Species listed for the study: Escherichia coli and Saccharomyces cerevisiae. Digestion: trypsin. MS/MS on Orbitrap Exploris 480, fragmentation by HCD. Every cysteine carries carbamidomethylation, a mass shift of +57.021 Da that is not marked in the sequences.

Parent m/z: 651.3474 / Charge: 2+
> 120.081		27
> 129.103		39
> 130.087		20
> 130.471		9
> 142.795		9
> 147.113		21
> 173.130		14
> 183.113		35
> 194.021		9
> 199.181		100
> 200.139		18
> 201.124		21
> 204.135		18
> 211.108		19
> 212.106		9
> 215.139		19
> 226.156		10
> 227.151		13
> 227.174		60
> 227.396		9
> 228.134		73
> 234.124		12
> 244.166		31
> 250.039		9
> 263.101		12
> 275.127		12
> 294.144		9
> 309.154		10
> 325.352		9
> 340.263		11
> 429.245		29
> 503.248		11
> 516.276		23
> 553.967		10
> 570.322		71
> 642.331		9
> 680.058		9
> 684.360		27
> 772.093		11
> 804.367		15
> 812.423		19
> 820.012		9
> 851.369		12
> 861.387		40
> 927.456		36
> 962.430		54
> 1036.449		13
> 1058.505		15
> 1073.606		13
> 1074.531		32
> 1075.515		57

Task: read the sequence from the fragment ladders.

Precursor: m/z 651.3474; charge: 2+; neutral mass: 1300.680 Da.

In the y series, reading runs from the C-terminus and begins at water plus a proton (19.018):
y1 147.113: +128.095 = K
y2 204.135: +57.022 = G
y4 429.245: +225.110 = tentatively P + Q, order unknown
y5 516.276: +87.031 = S
y7 804.367: +288.091 = tentatively C(+57.02) + Q, order unknown
y8 861.387: +57.020 = G
y9 962.430: +101.043 = T
y10 1075.515: +113.085 = L/I
Mass difference, last y ion to MH+: 226.17 = a mass that would fit L/I + L/I

Start at 1.007 (a proton) and follow the b series from the N-terminus:
b2 227.174: +226.167 = a mass that would fit L/I + L/I
b3 340.263: +113.089 = L/I

Combined: [226.167 Da]LTG[288.091 Da]S[225.110 Da]GK. These steps give only the mass of each gap. Mass does not tell L from I, so L stands for either.

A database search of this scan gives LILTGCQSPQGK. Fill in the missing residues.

226.167: LI, 226.168 by calculation
288.091: C(cam)Q, 288.089 by calculation
225.110: PQ, 225.111 by calculation
Whole peptide: calculated 1300.681 Da, measured 1300.680.

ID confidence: almost certain
Fragment annotation:
* 129.103 = y1-H2O
* 130.087 = y1-NH3
* 147.113 = y1
* 199.181 = a2
* 204.135 = y2
* 227.174 = b2
* 340.263 = b3
* 429.245 = y4
* 516.276 = y5
* 804.367 = y7
* 861.387 = y8
* 962.430 = y9
* 1058.505 = y10-NH3
* 1075.515 = y10